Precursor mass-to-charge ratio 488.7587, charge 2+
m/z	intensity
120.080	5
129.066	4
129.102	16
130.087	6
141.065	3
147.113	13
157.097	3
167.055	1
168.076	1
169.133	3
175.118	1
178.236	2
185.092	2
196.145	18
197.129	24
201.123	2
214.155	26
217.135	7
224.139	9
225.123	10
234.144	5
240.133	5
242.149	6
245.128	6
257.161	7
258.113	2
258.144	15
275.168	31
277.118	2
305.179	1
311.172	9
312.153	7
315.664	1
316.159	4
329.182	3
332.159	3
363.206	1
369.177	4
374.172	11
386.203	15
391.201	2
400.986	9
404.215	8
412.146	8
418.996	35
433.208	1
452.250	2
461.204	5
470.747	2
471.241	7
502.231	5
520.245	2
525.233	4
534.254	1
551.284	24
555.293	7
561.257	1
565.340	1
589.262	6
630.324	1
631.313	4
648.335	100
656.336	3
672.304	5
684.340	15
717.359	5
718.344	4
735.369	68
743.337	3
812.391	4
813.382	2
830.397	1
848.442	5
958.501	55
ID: QLSPFEQK
Posterior probability: 0.99
Competing matches: none
Molecular formula: C44H69N11O14
Theoretical neutral mass: 975.5025 Da
Precursor mass error: +0.3 ppm
Matched intensity: 68%
Cleavages seen: 7 of 7
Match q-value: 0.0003
Fragment annotation: 648.34 y5 | 735.37 y6 | 275.17 y2 | 214.16 a2 | 551.28 y4 | 129.10 y1-H2O | 684.34 b6-H2O | 386.20 y3-H2O | 258.14 y2-NH3 | 147.11 y1 | 374.17 int(PFE) | 225.12 b2-NH3 | 224.14 b2-H2O | 311.17 b3-H2O | 404.22 y3 | 257.16 y2-H2O | 555.29 b5-H2O | 312.15 b3-NH3 | 217.14 int(PF-CO) | 242.15 b2 | 130.09 y1-NH3 | 245.13 int(PF) | 717.36 y6-H2O | 461.20 int(SPFE) | 120.08 imm F | 502.23 int(PFEQ) | 848.44 y7 | 812.39 b7-H2O | 316.16 y5-NH3 2+ | 718.34 y6-NH3 | 631.31 y5-NH3 | 332.16 int(SPF) | 329.18 b3 | 157.10 int(SP-CO) | 185.09 int(SP) | 277.12 int(FE) | 201.12 int(LS) | 813.38 b7-NH3 | 534.25 y4-NH3 | 630.32 y5-H2O | 315.66 y5-H2O 2+ | 830.40 b7

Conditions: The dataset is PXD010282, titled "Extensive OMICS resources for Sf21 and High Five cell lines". The study covers Spodoptera frugiperda and Trichoplusia ni. The sample: strain: High Five; material: cells; extract: tryptic peptides, high pH reversed-phase prefractionated; method: MaxQuant Andromeda peak list, HCD FTMS. Digestion protease: trypsin. These are deconvoluted peaks, so an ion of higher charge, the precursor included, can appear at its 1+ m/z.